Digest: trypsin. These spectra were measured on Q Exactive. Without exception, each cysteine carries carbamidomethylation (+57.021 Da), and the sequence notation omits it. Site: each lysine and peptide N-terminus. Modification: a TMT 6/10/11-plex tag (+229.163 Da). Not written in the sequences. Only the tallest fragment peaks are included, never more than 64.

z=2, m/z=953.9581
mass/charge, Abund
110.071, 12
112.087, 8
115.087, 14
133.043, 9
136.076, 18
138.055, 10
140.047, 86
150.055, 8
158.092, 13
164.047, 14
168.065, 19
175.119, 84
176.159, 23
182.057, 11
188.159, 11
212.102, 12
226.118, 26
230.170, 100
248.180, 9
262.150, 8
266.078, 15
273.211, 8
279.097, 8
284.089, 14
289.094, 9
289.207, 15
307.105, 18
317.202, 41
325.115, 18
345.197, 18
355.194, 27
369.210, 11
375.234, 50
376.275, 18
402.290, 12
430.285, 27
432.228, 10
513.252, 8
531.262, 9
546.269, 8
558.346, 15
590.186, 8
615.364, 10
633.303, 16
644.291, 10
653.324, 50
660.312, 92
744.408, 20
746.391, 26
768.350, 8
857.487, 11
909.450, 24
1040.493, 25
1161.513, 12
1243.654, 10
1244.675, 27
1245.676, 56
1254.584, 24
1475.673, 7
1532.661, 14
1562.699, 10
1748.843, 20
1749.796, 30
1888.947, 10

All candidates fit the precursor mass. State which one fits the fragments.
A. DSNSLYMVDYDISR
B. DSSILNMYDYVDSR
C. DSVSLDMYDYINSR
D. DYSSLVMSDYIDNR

Pick A, DSNSLYMVDYDISR.

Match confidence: 99%
Identified fragments: 230.170 whole tag; 175.119 y1; 375.234 y3; 653.324 y5; 317.202 a1; 746.391 b5; 1040.493 b7; 909.450 b6; 1254.584 b9; 136.076 imm. Y; 345.197 b1; 633.303 b4; 1532.661 b11; 158.092 y1-NH3; 1161.513 y9; 432.228 b2; 1562.699 y13; 112.087 imm. R-NH3; 768.350 y6; 262.150 y2; 546.269 b3; 1475.673 y12